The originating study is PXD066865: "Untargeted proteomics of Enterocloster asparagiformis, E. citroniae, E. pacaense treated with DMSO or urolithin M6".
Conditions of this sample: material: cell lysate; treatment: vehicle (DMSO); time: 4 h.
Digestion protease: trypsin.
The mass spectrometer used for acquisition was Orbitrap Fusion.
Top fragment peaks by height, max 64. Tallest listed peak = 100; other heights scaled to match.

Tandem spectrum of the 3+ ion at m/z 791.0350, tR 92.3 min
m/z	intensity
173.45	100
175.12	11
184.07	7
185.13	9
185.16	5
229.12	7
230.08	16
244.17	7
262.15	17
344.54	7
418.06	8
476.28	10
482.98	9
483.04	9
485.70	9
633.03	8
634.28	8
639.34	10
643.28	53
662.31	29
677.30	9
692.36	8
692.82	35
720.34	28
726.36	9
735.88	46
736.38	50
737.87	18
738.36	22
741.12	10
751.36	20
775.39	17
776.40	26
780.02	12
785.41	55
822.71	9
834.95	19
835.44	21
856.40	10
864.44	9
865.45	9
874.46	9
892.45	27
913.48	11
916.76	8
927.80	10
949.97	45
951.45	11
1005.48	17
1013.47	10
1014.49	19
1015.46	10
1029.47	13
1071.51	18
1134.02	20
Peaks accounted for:
mz,ion
175.12,y1 +R
476.28,y4 +SIT
639.34,y5 +Y
776.40,y6 +H
913.48,y7 +H
692.36,y11^2
735.88,y12^2 +S
785.41,y13^2 +V
834.95,y14^2 +V
892.45,y15^2 +D
949.97,y16^2 +D
1014.49,y17^2 +E
1071.51,y18^2 +N
230.08,b2 +ND
1005.48,y17-H2O^2
736.38,y12^2 isotope
Peptide matches:
1. NDNEDDVVSQLTQHHYSITR (99%)
Matched intensity: 38%
Bond coverage: 13 of 19
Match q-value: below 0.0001
Protein match: Transcriptional regulator (CLOSTASPAR_02638, C0D057)